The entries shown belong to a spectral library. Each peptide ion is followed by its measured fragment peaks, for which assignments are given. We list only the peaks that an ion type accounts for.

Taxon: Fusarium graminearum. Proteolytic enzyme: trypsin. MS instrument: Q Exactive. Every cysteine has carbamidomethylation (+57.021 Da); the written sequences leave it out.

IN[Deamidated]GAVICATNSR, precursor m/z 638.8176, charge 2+
175.1199(0.121) y1, 201.1236(0.049) a2, 228.1344(0.034) int. GAV, 229.1186(0.060) b2, 244.0933(0.538) int. N[Deamidated]GA, 262.1526(0.034) y2, 286.1413(0.046) b3, 329.1822(0.102) a4, 339.1672(0.052) b4-H2O, 343.1617(0.413) int. N[Deamidated]GAV
345.1608(0.037) int. ICA, 357.1787(0.049) b4, 376.1955(0.039) y3, 428.2522(0.168) a5, 456.2497(0.141) b5, 477.2404(0.118) y4, 548.2815(0.259) y5, 691.2903(0.021) y6-NH3, 708.3120(0.752) y6, 821.3954(1.000) y7
920.4663(0.365) y8, 991.4980(0.091) y9, 1048.5204(0.162) y10, 1163.5546(0.507) y11
Estimated confidence: secure, 99%

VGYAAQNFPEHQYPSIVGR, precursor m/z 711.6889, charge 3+
157.0977(0.110) b2, 175.1194(0.163) y1, 193.0977(0.185) int. GY-CO, 200.1034(0.180) int. AQ, 207.1122(0.164) int. YA-CO, 221.0927(0.152) int. GY, 227.1020(0.075) int. PE, 232.1407(0.114) y2, 234.1243(0.127) int. NF-CO, 235.1079(0.136) int. YA
243.1096(0.103) int. QN, 262.1207(0.063) int. NF, 271.1400(0.210) int. AAQ, 292.1298(0.353) int. QY, 314.1451(0.120) int. AQN, 320.1607(0.399) b3, 331.2096(0.160) y3, 363.1648(0.111) int. GYAA, 363.2041(0.103) a4, 364.1634(0.092) int. PEH
391.1962(0.075) b4, 492.2203(0.072) int. PEHQ, 528.7833(0.230) y9²⁺, 531.3246(0.092) y5, 628.3792(1.000) y6, 633.3148(0.076) y11-NH3²⁺, 641.8331(0.644) y11²⁺, 655.2833(0.091) int. PEHQY, 715.3594(0.261) y12²⁺, 772.3884(0.143) y13²⁺
772.8896(0.236) y13²⁺ 13C, 791.4442(0.596) y7, 827.4060(0.174) y14-H2O²⁺, 827.9083(0.381) y14-NH3²⁺, 836.4132(0.096) y14²⁺, 836.9224(0.180) y14²⁺ 13C, 871.9349(0.311) y15²⁺, 872.4392(0.559) y15²⁺ 13C, 902.4728(0.073) y8-NH3, 907.4597(0.288) y16²⁺
919.5016(0.444) y8, 1008.9835(0.064) y18-NH3²⁺, 1017.5015(0.154) y18²⁺, 1018.0030(0.246) y18²⁺ 13C, 1056.5659(0.314) y9, 1185.6101(0.113) y10, 1265.6262(0.088) y11-NH3, 1282.6577(0.942) y11, 1429.7279(0.076) y12, 1430.7267(0.118) y12 13C
1543.7837(0.091) y13, 1544.7760(0.107) y13 13C
Estimated confidence: secure, 99%

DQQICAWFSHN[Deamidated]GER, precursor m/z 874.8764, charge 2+
133.0435(0.022) immonium C(cam), 159.0923(0.032) immonium W, 175.1194(0.168) y1, 204.0807(0.021) int. CA-CO, 214.1551(0.090) int. QI-CO, 216.0984(0.041) a2, 226.0826(0.080) b2-H2O, 227.0666(0.101) b2-NH3, 232.0757(0.027) int. CA, 242.1506(0.061) int. QI
244.0934(0.615) b2, 257.1252(0.041) int. QQ, 274.1224(0.027) int. IC, 304.1622(0.030) y2, 344.1570(0.050) a3, 354.1407(0.050) b3-H2O, 355.1250(0.195) b3-NH3, 361.1838(1.000) y3, 372.1522(0.819) b3, 402.1805(0.040) int. QIC
418.1548(0.044) int. CAW, 457.2421(0.033) a4, 458.1991(0.087) y4-H2O, 459.1855(0.076) y4-NH3, 467.2242(0.033) b4-H2O, 468.2073(0.048) b4-NH3, 476.2115(0.722) y4, 485.2372(0.168) b4, 613.2690(0.181) y5, 632.7670(0.106) y10²⁺
645.2614(0.047) b5, 682.2892(0.037) y6-H2O, 683.2781(0.023) y6-NH3, 689.3060(0.066) y11²⁺, 700.3024(0.435) y6, 716.3022(0.069) b6, 744.3282(0.085) y12-H2O²⁺, 744.8210(0.091) y12-NH3²⁺, 753.3325(0.041) y12²⁺, 808.3528(0.058) y13-H2O²⁺
829.3608(0.023) y7-H2O, 847.3719(0.538) y7, 865.8754(0.021) parent-H2O²⁺, 866.3681(0.040) parent-NH3²⁺, 866.8746(0.048) parent-NH3²⁺ 13C, 902.3881(0.054) b7, 1016.4290(0.026) y8-NH3, 1017.4329(0.029) y8-NH3 13C, 1031.4449(0.022) b8-H2O, 1033.4502(0.459) y8
1049.4597(0.028) b8, 1104.4893(0.427) y9, 1246.5098(0.046) y10-H2O, 1256.5271(0.026) b10-NH3, 1264.5208(0.884) y10, 1360.5818(0.024) y11-NH3, 1377.6071(0.294) y11, 1388.5742(0.049) b11, 1488.6417(0.042) y12-NH3, 1505.6715(0.078) y12
Estimated confidence: secure, 99%